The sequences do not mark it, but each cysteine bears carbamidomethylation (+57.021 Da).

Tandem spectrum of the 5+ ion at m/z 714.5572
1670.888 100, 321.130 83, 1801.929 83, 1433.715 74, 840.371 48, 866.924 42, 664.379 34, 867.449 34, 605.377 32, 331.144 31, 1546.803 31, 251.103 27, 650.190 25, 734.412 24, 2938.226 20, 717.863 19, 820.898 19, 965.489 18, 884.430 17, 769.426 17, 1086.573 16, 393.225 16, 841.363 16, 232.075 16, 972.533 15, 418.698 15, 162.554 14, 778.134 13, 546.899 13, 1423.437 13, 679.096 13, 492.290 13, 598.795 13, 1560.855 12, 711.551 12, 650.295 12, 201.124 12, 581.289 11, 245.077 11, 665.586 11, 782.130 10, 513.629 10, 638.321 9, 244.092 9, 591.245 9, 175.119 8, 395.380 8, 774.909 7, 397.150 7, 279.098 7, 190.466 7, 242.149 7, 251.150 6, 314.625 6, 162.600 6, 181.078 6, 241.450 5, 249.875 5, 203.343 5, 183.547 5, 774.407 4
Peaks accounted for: 175.119: y1; 393.225: y3; 492.290: y4; 605.377: y5; 734.412: y6; 972.533: y8; 1086.573: y9; 664.379: y11++; 1670.888: y14; 1801.929: y15; 965.489: y16++; 232.075: b2; 331.144: b3; 581.289: b5; 638.321: b6; 840.371: b8; 598.795: b11++; 884.430: b16++; 769.426: y13-H2O++; 201.124: internal-LS; 244.092: internal-QD; 245.077: internal-DE; 251.150: internal-IH; 397.150: internal-HGSD
Putative peptide: ACVIHGSDLKDLSQDQMDEVLKNHTEIVFAR
Est. probability: 99%
Cleavages seen: 17 of 30; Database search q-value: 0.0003; Residues whose order the peaks leave open: A1-C2, I4-H5, S7-D8, L9-D11, L12-D15, D18-V20, L21-K22, H24-T25, F29-A30

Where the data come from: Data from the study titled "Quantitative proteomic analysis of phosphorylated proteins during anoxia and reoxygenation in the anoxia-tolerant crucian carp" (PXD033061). Sample species: Carassius carassius. Conditions of this sample: material: brain; extract: phosphopeptides (TiO2 enrichment). Peptides were generated by digestion with trypsin. Instrument used: Q Exactive.